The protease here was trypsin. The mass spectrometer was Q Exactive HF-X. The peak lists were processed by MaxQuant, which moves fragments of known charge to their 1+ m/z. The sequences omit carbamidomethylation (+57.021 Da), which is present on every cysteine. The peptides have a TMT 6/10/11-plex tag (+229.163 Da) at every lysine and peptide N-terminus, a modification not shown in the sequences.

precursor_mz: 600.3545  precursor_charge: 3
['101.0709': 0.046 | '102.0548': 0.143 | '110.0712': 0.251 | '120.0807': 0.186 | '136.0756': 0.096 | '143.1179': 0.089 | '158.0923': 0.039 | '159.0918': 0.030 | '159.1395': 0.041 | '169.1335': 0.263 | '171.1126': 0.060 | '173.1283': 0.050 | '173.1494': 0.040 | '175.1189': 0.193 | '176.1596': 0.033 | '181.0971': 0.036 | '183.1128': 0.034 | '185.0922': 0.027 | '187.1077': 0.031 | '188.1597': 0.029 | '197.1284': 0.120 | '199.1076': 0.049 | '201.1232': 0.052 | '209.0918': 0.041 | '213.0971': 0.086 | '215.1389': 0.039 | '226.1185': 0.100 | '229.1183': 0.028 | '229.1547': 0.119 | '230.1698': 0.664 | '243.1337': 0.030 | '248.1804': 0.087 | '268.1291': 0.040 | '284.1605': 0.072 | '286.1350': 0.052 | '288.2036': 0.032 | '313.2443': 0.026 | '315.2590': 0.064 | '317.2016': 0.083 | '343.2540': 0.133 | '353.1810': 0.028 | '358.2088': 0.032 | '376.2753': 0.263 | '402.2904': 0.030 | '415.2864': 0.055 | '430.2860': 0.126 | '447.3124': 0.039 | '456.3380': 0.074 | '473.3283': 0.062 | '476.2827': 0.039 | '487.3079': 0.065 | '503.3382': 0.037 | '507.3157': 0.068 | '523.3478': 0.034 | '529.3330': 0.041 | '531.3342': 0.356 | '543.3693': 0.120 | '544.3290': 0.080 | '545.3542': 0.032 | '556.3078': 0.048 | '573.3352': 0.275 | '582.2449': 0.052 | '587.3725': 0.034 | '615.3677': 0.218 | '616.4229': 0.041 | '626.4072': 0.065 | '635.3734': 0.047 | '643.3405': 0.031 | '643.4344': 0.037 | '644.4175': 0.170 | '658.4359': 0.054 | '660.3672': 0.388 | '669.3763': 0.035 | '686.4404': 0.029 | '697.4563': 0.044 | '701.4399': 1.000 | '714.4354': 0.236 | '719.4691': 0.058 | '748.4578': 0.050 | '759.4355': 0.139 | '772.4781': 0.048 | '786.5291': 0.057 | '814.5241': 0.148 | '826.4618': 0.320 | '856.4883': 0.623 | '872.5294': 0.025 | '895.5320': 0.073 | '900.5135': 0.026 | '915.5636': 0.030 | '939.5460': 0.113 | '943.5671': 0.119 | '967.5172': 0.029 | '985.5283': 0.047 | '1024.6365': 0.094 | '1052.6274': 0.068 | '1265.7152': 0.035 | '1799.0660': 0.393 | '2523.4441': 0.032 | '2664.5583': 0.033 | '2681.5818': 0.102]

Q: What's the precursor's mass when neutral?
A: A neutral mass of 1798.042 Da follows from (m/z − 1.00728) × 3.

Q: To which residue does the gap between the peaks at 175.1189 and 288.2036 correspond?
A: The gap comes to 113.0847. The residue that fits is leucine or isoleucine (L/I), residue mass 113.0841.

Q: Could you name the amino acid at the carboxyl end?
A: That is arginine (R).

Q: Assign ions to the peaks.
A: y1 +R 175.1189 | y2 +L 288.2036 | y4 +TS 476.2827 | y5 +P 573.3352 | y6 +S 660.3672 | y7 +V 759.4355 | y8 +P 856.4883 | y9 +E 985.5283 | b1 +S 317.2016 | b2 +L 430.2860 | b3 +T 531.3342 | b4 +L 644.4175 | b5 +G 701.4399 | b6 +I 814.5241 | b7 +E 943.5671 | y1-17 158.0923 | y3-17 358.2088 | y5-17 556.3078 | y6-17 643.3405 | y9-18 967.5172 | b4-18 626.4072 | a2 402.2904 | a3 503.3382 | a4 616.4229 | a6 786.5291 | internal PVS 284.1605 | immonium E 102.0548 | tag ion 230.1698

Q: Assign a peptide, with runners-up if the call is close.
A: SLTLGIEPVSPTSLR - 99%

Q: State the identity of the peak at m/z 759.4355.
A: The peak at m/z 759.4355 is assigned to y7, which represents the last 7 residues (VSPTSLR), charge 1+.

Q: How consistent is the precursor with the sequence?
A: The calculated value is m/z 600.3540, and the resulting error is +0.8 ppm.

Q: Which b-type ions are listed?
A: b1, b2, b3, b4, b5, b6 and b7.